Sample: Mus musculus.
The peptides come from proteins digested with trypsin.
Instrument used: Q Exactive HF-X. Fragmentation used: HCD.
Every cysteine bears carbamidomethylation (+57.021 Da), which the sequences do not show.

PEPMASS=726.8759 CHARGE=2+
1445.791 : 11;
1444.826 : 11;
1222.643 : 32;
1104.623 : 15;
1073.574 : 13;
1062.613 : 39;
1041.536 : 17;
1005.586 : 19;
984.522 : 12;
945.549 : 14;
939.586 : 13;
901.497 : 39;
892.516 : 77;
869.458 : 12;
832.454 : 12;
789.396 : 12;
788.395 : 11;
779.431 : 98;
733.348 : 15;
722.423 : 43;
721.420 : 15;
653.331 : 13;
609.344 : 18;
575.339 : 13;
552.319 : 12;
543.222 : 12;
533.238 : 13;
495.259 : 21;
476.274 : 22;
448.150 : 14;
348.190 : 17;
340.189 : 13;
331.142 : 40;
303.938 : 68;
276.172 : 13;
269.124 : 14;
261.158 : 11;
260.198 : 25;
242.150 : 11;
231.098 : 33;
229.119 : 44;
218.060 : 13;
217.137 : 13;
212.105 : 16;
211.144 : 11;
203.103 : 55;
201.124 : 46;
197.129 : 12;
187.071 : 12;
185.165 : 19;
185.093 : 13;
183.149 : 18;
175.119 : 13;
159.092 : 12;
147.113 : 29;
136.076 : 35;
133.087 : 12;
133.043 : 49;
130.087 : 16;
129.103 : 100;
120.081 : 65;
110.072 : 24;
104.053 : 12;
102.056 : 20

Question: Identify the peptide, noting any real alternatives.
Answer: TECGLLGFVTDLK
Posterior probability: 0.99

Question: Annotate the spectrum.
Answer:
| m/z | ion |
|---|---|
| 102.056 | immonium E |
| 120.081 | immonium F |
| 129.103 | y1-H2O |
| 130.087 | y1-NH3 |
| 133.043 | immonium C(cam) |
| 147.113 | y1 |
| 203.103 | a2 |
| 231.098 | b2 |
| 260.198 | y2 |
| 331.142 | internal-CGL |
| 348.190 | internal-FVT |
| 448.150 | b4 |
| 476.274 | y4 |
| 543.222 | b5-H2O |
| 575.339 | y5 |
| 779.431 | y7 |
| 892.516 | y8 |
| 1005.586 | y9 |
| 1062.613 | y10 |
| 1222.643 | y11 |